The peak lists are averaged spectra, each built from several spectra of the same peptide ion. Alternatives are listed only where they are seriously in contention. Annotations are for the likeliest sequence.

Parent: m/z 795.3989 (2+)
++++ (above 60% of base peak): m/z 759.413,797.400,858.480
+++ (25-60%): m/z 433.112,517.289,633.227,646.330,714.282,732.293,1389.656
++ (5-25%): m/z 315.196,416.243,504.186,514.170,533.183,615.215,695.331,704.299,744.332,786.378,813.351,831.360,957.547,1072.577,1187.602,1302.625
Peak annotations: 858.480 -> y8; 759.413 -> y7; 1389.656 -> y13; 646.330 -> y6; 633.227 -> b6; 714.282 -> b7-18; 517.289 -> y5; 433.112 -> int. SDDD; 732.293 -> b7; 957.547 -> y9; 786.378 -> precursor-18^2+; 615.215 -> b6-18; 1072.577 -> y10; 695.331 -> y13^2+; 1302.625 -> y12; 831.360 -> b8; 813.351 -> b8-18; 1187.602 -> y11; 315.196 -> y3; 704.299 -> a7; 416.243 -> y4
Proposed sequence: TVSDDDVVLETTAPK 0.99
Elemental formula: C67H112N16O28

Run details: Taxon: Zea mays. The data were collected using CID fragmentation.